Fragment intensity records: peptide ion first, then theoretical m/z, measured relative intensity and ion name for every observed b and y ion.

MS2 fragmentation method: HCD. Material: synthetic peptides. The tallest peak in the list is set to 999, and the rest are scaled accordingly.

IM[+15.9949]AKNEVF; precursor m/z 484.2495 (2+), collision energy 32
166.086	999	y1
261.127	270	b2
265.155	100	y2
287.655	30	b5++
332.164	140	b3
352.176	250	b6++
401.710	60	b7++
460.259	60	b4
574.302	100	b5
636.335	80	y5
703.344	799	b6
707.372	220	y6
802.413	160	b7
854.408	200	y7

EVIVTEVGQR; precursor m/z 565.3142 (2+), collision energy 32
175.119	60	y1
229.118	400	b2
303.178	20	y2
342.202	150	b3
360.199	140	y3
441.271	10	b4
459.267	190	y4
588.310	220	y5
671.361	20	b6
689.358	999	y6
788.426	719	y7
901.510	490	y8

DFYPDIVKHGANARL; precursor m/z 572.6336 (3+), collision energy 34
132.102	40	y1
263.103	500	b2
288.203	10	y2
359.240	20	y3
369.704	220	y7++
426.166	20	b3
433.751	120	y8++
473.283	40	y4
483.286	160	y9++
539.828	220	y10++
544.320	80	y5
597.341	270	y11++
601.342	569	y6
645.867	999	y12++
727.399	200	y13++
738.401	749	y7
866.495	370	y8
965.564	150	y9
1078.648	20	y10
1193.675	30	y11

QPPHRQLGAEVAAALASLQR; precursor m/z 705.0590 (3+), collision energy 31
175.119	172	y1
226.119	34	b2
303.178	69	y2
416.262	69	y3
503.294	413	y4
557.791	86	b10++
574.331	723	y5
607.325	69	b11++
642.844	69	b12++
678.363	103	b13++
687.415	517	y6
713.881	86	b14++
758.452	706	y7
770.423	17	b15++
829.489	775	y8
900.526	792	y9
944.529	999	y18++
999.595	138	y10
1128.637	86	y11
1256.696	34	y13

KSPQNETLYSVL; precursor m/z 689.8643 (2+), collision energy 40
132.102	418	y1
216.134	216	b2
231.170	702	y2
342.669	67	b6++
393.193	162	b7++
441.246	148	b4
555.289	175	b5
684.331	445	b6
785.379	904	b7
898.463	999	b8
1061.526	135	b9
1148.558	108	b10
1250.626	243	y11

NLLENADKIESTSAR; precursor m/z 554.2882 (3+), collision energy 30
175.119	40	y1
228.134	210	b2
333.188	30	y3
341.218	100	b3
434.236	40	y4
446.248	30	y8++
503.762	40	y9++
521.268	160	y5
539.280	50	y10++
596.302	290	y11++
650.310	240	y6
660.823	460	y12++
708.354	50	b13++
717.365	999	y13++
763.394	160	y7
770.368	20	b7
773.907	40	y14++
891.489	80	y8
1006.516	70	y9
1077.553	10	y10

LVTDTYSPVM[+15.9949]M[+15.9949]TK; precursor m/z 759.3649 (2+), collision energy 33
147.113	50	y1
213.160	939	b2
248.160	60	y2
314.207	150	b3
369.680	90	y6++
395.196	200	y3
413.196	130	y7++
429.234	100	b4
494.728	20	y8++
530.282	100	b5
542.231	260	y4
641.300	60	y5
693.345	30	b6
738.352	999	y6
780.377	20	b7
825.384	899	y7
988.448	390	y8
1089.495	230	y9
1123.534	20	b10
1204.522	160	y10
1305.570	370	y11

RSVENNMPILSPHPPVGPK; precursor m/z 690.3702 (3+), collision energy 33
147.113	50	y1
244.166	70	y2
297.684	20	y6++
301.187	70	y3
343.209	60	b3
350.672	140	b6++
366.214	90	y7++
414.740	110	y8++
416.193	100	b7++
458.256	40	y9++
464.719	80	b8++
472.251	80	b4
497.308	60	y5
514.798	40	y10++
521.261	20	b9++
586.294	190	b5
594.361	999	y6
619.866	70	y12++
700.337	859	b6
731.420	130	y7
738.375	50	b13++
828.473	330	y8
831.378	549	b7
884.962	20	b16++
913.473	20	b17++
915.505	220	y9
1028.589	220	y10
1041.515	240	b9
1141.673	70	y11
1154.599	70	b10
1238.726	240	y12
1241.631	80	b11

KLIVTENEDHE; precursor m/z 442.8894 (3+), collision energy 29
148.060	330	y1
242.186	110	b2
278.197	40	b5++
285.119	500	y2
322.120	70	y5++
355.270	779	b3
400.146	450	y3
437.165	50	y7++
454.339	999	b4
529.189	360	y4
555.386	350	b5
643.232	999	y5
684.429	170	b6
772.274	250	y6
798.472	40	b7
873.322	80	y7

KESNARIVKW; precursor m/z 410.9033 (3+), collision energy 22
205.097	363	y1
449.759	91	b8++
487.283	363	y8++
513.806	818	b9++
551.804	999	y9++
898.510	91	b8

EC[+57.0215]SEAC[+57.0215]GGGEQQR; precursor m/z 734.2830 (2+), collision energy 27
175.119	130	y1
290.081	190	b2
303.178	110	y2
377.113	90	b3
431.236	140	y3
446.191	80	y8++
481.709	40	y9++
506.155	60	b4
560.279	70	y4
577.192	60	b5
589.746	60	y11++
617.300	190	y5
674.322	260	y6
731.343	919	y7
737.223	50	b6
891.374	999	y8
962.411	639	y9
1091.453	170	y10
1178.485	430	y11

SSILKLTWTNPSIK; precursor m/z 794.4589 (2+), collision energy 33
147.113	545	y1
175.071	91	b2
260.197	182	y2
288.155	590	b3
401.239	261	b4
444.282	624	y4
558.325	148	y5
594.343	318	y10++
642.419	363	b6
650.885	182	y11++
659.372	284	y6
845.452	352	y7
946.499	874	y8
1059.583	999	y9
1144.636	193	b10
1187.678	420	y10
1300.762	204	y11